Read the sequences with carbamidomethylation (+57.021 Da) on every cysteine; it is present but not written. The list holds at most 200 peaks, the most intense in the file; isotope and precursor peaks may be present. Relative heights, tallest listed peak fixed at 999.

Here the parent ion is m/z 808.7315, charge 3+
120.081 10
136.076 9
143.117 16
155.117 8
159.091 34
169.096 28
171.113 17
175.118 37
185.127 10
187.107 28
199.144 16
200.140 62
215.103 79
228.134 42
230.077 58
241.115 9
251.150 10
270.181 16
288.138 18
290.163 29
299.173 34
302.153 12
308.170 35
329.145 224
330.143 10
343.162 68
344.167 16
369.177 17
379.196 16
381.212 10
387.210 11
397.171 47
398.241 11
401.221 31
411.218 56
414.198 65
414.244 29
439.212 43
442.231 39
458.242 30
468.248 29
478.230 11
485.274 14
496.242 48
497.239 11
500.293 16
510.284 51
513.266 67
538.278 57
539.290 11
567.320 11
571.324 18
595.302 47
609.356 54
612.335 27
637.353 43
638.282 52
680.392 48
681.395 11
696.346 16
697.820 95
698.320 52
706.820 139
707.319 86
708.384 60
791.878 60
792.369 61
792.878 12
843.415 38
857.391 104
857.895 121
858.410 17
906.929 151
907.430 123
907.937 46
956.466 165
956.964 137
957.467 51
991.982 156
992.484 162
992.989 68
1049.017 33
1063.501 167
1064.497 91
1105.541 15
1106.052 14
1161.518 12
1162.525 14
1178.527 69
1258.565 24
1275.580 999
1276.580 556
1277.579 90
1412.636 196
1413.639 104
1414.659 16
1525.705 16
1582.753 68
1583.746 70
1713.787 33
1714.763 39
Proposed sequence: no peptide assigned

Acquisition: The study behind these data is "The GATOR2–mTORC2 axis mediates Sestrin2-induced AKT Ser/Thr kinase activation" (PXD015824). Taxon: Homo sapiens. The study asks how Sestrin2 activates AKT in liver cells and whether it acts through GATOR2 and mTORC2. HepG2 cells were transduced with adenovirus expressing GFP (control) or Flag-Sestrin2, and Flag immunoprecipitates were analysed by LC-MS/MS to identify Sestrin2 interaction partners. Recorded for this sample: strain: HepG2; material: cell lysate; extract: anti-Flag pull-down; time: 24 h after adenovirus. Proteins were digested with trypsin. Spectra from Orbitrap Fusion, fragmentation method HCD.